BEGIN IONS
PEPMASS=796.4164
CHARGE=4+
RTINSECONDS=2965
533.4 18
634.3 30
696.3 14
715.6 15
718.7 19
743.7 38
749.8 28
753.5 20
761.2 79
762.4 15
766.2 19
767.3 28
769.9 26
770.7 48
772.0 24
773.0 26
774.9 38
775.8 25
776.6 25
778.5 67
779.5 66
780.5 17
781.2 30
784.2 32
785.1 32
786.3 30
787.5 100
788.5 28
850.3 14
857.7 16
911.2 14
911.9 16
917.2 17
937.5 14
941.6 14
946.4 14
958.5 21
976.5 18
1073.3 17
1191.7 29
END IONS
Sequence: unassigned

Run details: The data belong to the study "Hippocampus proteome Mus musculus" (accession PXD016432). Sample from Mus musculus. Proteolysis: trypsin. Instrument: Orbitrap Fusion ETD, CID. MS2 resolution: low (0.5 m/z tolerance).